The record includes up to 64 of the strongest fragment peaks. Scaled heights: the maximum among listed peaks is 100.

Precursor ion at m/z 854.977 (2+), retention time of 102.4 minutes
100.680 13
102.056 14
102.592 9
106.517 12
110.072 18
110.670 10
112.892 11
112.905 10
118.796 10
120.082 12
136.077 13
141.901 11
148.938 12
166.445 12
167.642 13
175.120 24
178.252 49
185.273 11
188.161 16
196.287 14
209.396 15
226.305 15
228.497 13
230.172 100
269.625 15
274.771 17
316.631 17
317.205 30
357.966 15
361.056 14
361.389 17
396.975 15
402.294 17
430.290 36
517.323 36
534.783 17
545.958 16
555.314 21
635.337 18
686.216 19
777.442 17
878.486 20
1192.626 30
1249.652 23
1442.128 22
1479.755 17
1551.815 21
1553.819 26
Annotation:
imm(E): 102.056
imm(Y): 136.077
y1: 175.120
whole tag: 230.172
b1: 317.205
a2: 402.294
b2: 430.290
b3: 517.323
b5: 777.442
b6: 878.486
y10: 1192.626
b9: 1249.652
Call: (tmt)-SLSPYTLEEVVSR (high)
Modified residues: a TMT 6/10/11-plex tag on the N-terminus
Formula: C73[13C]4H126N17[15N]O25
Calculated monoisotopic mass: 1707.9246 Da
Intensity explained: 39%
Source protein: Ferrous iron transport protein B (Dhaf_3459, B8FQ16)
Location: 60-72
Protein's organism: Desulfitobacterium hafniense
Precursor neutral mass: 1707.939 Da
Cleavage: one end was not made by the enzyme

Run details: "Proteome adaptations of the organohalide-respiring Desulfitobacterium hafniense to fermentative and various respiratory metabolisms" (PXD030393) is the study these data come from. The sample is from Desulfitobacterium hafniense DCB-2. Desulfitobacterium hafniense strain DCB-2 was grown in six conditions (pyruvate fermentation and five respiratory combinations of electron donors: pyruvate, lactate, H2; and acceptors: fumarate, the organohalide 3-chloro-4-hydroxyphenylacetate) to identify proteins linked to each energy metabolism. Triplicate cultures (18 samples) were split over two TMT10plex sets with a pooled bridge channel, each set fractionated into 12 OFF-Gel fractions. Sample conditions: strain: DCB-2; material: cells; extract: OFF-Gel peptide fraction; fraction: 02. enzyme=trypsin. Instrument: Orbitrap Fusion Lumos, HCD.